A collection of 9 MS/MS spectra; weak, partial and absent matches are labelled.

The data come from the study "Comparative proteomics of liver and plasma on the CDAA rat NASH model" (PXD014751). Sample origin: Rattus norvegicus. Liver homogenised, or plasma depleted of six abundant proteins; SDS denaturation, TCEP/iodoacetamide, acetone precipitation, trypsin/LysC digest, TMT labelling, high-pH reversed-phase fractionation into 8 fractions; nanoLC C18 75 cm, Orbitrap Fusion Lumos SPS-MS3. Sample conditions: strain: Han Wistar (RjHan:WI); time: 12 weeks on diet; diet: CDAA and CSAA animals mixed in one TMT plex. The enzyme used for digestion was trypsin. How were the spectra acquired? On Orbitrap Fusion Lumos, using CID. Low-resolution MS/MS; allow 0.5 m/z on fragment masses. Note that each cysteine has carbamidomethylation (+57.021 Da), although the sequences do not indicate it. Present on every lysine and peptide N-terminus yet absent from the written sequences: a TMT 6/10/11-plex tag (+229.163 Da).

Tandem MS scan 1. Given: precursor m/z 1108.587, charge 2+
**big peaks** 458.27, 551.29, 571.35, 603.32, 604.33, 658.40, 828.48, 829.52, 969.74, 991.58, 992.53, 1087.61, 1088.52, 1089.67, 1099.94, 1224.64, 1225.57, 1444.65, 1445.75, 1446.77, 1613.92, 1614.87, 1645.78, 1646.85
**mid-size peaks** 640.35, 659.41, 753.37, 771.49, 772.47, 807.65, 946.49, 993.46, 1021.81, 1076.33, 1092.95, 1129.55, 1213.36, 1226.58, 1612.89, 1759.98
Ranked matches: {"EVLSLGYHGNVVDLWER with an M+1 precursor": "firm"}
Peak identities: 458.27: b2+; 571.35: b3+; 603.32: y4+; 640.35: b4-H2O+; 658.40: b4+; 753.37: b5-H2O+; 771.49: b5+; 828.48: b6+; 991.58: b7+; 1087.61: y9+; 1224.64: y10+; 1444.65: y12+; 1612.89: b13+

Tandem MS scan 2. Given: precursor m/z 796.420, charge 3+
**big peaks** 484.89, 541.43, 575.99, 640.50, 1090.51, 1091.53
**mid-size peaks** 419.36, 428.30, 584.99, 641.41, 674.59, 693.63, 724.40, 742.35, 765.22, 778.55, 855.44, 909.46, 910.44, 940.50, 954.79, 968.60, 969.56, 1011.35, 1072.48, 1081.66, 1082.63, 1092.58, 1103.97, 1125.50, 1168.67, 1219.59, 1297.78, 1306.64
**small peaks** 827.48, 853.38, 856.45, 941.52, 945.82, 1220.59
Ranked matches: {"NPAETLLLSEPLDGDLLGQY": "good"}
Peak identities: 428.30: b6++; 484.89: b7++; 541.43: b8++; 584.99: b9++; 640.50: b10-H2O++; 724.40: b5-H2O+; 742.35: b5+; 827.48: a6+; 855.44: b6+; 856.45: b6+ 13C; 940.50: a7+; 954.79: b16++; 968.60: b7+; 969.56: b7+ 13C; 1011.35: b17++; 1072.48: y10-H2O+; 1081.66: b8+; 1082.63: b8+ 13C; 1090.51: y10+; 1091.53: y10+ 13C; 1168.67: b9+; 1219.59: y11+; 1220.59: y11+ 13C; 1297.78: b10+; 1306.64: y12+

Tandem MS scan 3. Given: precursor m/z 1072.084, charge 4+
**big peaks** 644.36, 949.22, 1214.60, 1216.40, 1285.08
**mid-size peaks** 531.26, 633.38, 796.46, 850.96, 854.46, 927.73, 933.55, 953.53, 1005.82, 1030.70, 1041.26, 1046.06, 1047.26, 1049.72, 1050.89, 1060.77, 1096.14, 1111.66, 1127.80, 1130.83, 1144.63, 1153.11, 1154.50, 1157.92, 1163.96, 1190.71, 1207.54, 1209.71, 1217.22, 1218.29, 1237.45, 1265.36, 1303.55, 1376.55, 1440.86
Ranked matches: {"EATIPIVN(+0.98)GLSDLYHPIQILADYLTLQEHYGSLK with an M+1 precursor": "good", "EATIPIVNGLSDLYHPIQ(+0.98)ILADYLTLQEHYGSLK with an M+1 precursor": "speculative"}
Peak identities for the leading candidate: 531.26: b3+; 633.38: y4+; 644.36: b4+; 796.46: y5+; 854.46: b6+; 927.73: b15++; 933.55: y6+; 949.22: y22+++; 953.53: b7+; 1047.26: y16++; 1153.11: b19++; 1190.71: y8+; 1209.71: b20++; 1214.60: y30+++; 1216.40: y19++; 1218.29: b30+++; 1285.08: y20++; 1303.55: y9+ or y33-H2O+++; 1440.86: b24++ or b12+

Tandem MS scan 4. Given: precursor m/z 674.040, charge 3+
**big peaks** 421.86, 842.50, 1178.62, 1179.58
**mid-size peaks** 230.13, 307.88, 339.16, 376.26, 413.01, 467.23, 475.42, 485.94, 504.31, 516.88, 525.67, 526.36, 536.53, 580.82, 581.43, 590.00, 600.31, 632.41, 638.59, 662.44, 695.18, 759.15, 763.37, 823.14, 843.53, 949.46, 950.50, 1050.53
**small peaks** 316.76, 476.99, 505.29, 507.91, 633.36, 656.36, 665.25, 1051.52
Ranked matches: {"IEQYN(+0.98)ATQPLQQK": "good"}
Peak identities: 316.76: y3++; 376.26: y1+; 421.86: y5++; 475.42: b6++; 485.94: y6++; 504.31: y2+; 505.29: y2+ 13C; 516.88: b7-H2O++; 525.67: b7++; 536.53: y7++; 580.82: b8-H2O++; 590.00: b8++; 600.31: b3+; 632.41: y3+; 633.36: y3+ 13C; 638.59: b9++; 759.15: b11++; 763.37: b4+; 823.14: b12++; 842.50: y5+; 843.53: y5+ 13C; 949.46: b6+; 950.50: b6+ 13C; 1050.53: b7+; 1051.52: b7+ 13C; 1178.62: b8+; 1179.58: b8+ 13C

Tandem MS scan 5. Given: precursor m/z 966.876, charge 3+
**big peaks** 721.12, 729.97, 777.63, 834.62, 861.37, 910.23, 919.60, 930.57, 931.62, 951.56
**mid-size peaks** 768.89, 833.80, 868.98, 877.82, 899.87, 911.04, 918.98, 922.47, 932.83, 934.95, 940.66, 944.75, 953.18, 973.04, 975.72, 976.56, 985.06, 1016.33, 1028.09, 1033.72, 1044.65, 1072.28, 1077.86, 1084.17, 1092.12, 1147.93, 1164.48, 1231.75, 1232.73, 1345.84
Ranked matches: {"VSLGDSSLEADHIISTIPASVLSK with an M+1 precursor": "tentative"}
Peak identities: 721.12: b12++; 777.63: b13++; 833.80: b14++ or y6+; 877.82: b15++; 918.98: b16-H2O++; 930.57: y7+; 931.62: y7+ 13C; 975.72: b17-H2O++; 1231.75: y10+; 1232.73: y10+ 13C

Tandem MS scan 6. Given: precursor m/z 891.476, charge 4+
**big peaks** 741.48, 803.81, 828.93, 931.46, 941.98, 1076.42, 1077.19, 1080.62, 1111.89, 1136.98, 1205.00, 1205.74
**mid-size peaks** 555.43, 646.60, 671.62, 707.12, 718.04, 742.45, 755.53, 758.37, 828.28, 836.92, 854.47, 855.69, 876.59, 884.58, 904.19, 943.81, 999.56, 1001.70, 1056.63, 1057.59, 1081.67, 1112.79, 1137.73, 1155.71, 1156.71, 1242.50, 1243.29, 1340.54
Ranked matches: {"VLLSLEN(+0.98)GVWAPNLHFHNPNPEIPALLDGR": "good"}
Peak identities: 555.43: b3+; 646.60: y12++; 671.62: b10++; 707.12: b11++; 718.04: y19+++; 741.48: y7+; 742.45: y7+ 13C; 755.53: b5+; 758.37: b18+++; 803.81: y21+++; 854.47: y8+; 855.69: y23+++; 884.58: b6+; 999.56: b7+; 1056.63: b8+; 1057.59: b8+ 13C; 1076.42: y19++; 1080.62: y10+; 1081.67: y10+ 13C; 1111.89: y20++; 1136.98: b18++; 1155.71: b9+; 1156.71: b9+ 13C; 1205.00: y21++; 1242.50: b20++; 1340.54: y24++

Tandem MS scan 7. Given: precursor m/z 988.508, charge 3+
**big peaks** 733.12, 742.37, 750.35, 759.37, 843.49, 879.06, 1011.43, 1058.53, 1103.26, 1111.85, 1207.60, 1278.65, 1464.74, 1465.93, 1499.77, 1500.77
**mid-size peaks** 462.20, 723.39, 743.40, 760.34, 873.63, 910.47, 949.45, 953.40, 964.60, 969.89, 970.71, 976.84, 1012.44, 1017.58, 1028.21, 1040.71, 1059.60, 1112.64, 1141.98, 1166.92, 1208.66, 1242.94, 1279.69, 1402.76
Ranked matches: {"NANNVPATPVAWPSQEGQNPSLSSIR": "good"}
Peak identities: 462.20: y4+; 742.37: b5+; 743.40: b5+ 13C; 750.35: y14++; 759.37: y7+; 760.34: y7+ 13C; 843.49: y15++; 879.06: y16++; 910.47: b7+; 953.40: b16++; 976.84: y18++; 1011.43: b8+; 1012.44: b8+ 13C; 1058.53: y10+; 1059.60: y10+ 13C; 1103.26: b19++; 1111.85: y21++; 1207.60: b10+; 1208.66: b10+ 13C; 1278.65: b11+; 1279.69: b11+ 13C; 1402.76: y13+; 1464.74: b12+; 1465.93: b12+ 13C; 1499.77: y14+; 1500.77: y14+ 13C

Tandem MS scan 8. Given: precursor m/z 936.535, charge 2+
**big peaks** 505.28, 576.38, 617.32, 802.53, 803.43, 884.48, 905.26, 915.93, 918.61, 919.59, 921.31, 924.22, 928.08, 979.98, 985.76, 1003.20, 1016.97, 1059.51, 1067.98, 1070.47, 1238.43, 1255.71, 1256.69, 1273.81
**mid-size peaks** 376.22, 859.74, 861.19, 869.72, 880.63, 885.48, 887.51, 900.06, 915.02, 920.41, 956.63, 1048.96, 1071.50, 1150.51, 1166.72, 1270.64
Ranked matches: {"LCNPGLADLIAEK": "firm"}
Peak identities: 376.22: y1+; 505.28: y2+; 576.38: y3+; 617.32: b3+; 802.53: y5+; 884.48: b6+; 1070.47: b8+; 1071.50: b8+ 13C; 1166.72: b9-NH3+; 1255.71: y10+

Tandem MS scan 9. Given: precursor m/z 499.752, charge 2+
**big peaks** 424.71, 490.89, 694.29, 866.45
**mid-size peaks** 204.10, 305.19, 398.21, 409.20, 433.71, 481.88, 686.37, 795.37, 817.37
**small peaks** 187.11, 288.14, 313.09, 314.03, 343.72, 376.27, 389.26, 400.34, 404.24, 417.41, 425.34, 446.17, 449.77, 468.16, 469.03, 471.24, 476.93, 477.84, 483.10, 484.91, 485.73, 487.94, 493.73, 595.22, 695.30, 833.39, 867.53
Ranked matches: {"DYSVTAN": "firm"}
Peak identities: 204.10: y2+; 288.14: y3-NH3+; 305.19: y3+; 490.89: prec-H2O++; 595.22: b3+; 694.29: b4+; 695.30: b4+ 13C; 795.37: b5+; 866.45: b6+; 867.53: b6+ 13C